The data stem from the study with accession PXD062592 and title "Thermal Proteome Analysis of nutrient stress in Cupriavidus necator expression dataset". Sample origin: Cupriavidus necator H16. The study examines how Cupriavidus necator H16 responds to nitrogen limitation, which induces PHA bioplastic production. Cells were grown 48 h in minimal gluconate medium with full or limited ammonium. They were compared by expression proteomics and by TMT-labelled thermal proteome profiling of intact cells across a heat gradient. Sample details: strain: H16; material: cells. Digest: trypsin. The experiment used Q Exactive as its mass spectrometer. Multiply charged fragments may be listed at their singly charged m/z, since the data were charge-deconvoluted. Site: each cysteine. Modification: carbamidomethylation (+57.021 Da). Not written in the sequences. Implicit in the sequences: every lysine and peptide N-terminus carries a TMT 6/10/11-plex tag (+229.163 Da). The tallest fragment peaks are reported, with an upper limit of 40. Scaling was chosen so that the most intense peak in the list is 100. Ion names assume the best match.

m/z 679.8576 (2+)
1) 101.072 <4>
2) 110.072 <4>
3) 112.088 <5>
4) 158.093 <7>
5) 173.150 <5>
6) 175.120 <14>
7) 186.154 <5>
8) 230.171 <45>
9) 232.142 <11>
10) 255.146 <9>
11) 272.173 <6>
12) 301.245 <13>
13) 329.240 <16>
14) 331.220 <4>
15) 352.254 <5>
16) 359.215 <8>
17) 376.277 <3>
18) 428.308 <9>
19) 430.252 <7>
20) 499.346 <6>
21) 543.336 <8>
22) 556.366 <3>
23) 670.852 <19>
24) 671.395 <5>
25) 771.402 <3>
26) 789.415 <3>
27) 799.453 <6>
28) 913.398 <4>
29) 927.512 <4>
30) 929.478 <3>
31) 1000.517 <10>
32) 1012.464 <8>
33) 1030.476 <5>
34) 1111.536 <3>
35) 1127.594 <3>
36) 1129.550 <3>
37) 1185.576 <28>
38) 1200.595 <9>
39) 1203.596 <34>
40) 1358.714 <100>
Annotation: 101.072 imm Q, 112.088 imm R-NH3, 158.093 y1-NH3, 175.120 y1, 230.171 whole tag, 232.142 y2, 331.220 a1, 359.215 b1, 430.252 b2, 543.336 b3, 671.395 b4, 799.453 b5, 927.512 b6, 929.478 y8, 1000.517 y9, 1127.594 b8
Proposed peptide: EALQQQAEGR
ID confidence: highly likely
Modifications: only the fixed ones; Molecular formula: C53[13C]4H96N17[15N]O20; Mass error: -10.8 ppm; Source protein: Transcriptional regulator MraZ (mraZ, A0AAE6DH78); Protein's organism: Cupriavidus necator; Neutral mass: 1357.701 Da; Stretches of unproven order: A7-E8